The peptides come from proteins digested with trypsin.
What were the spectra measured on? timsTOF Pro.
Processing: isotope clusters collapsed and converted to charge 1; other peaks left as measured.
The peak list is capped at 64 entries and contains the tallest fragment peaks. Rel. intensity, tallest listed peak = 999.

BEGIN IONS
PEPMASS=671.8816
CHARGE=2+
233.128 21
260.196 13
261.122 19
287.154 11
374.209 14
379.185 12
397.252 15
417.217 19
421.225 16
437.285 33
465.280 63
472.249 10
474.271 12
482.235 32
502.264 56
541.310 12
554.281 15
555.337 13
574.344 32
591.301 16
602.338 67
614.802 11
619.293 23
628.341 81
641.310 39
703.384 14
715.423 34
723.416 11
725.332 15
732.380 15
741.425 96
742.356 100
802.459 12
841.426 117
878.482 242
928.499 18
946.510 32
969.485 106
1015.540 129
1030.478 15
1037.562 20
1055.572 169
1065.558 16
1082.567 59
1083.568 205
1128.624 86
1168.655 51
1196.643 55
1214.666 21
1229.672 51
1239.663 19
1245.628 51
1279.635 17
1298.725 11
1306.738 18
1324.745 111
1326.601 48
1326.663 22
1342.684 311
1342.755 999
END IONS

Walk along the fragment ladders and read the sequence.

The precursor is at m/z 671.8816, its charge is 2+, and its neutral mass is 1341.749 Da.

y series, reading in from the C-terminus, initial value water plus a proton (19.018):
y2 260.196: +241.178 = maybe K + L/I; order not shown
y3 397.252: +137.056 = H
y5 541.310: +144.058 = maybe G + S; order not shown
y6 628.341: +87.031 = S
y7 741.425: +113.084 = L/I
y8 878.482: +137.057 = H
y9 1015.540: +137.058 = H
y10 1128.624: +113.084 = L/I
y11 1229.672: +101.048 = T
From the final y ion to the full peptide (MH+): 113.08 = L/I

The b ladder begins at 1.007 (a proton) and is read from the N-terminus:
b? 465.280: +464.273 = an unread stretch
b? 602.338: +137.058 = H
b? 715.423: +113.085 = L/I
b? 802.459: +87.036 = S
b? 946.510: +144.051 = maybe G + S; order not shown
b? 1083.568: +137.058 = H
b? 1196.643: +113.075 = L/I
What remains between the final b ion and the whole peptide (MH+, less water)? 128.10 = K

Result: LTLHHLS[144.051]HLK, incomplete where a mass is shown. Each L may be isoleucine.

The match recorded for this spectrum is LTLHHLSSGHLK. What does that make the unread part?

SG accounts for the 144.051 gap (calc. 144.053).
Total: 1341.752 Da calculated, 1341.749 Da from the precursor.

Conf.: 0.99
Peak assignments:
  260.20 y2+
  397.25 y3+
  437.29 a4+
  465.28 b4+
  541.31 y5+
  574.34 a5+
  602.34 b5+
  628.34 y6+
  715.42 b6+
  723.42 y7-H2O+
  741.43 y7+
  802.46 b7+
  878.48 y8+
  928.50 b9-H2O+
  946.51 b9+
  1015.54 y9+
  1055.57 a10+
  1065.56 b10-H2O+
  1083.57 b10+
  1128.62 y10+
  1168.66 a11+
  1196.64 b11+
  1229.67 y11+
  1342.76 p+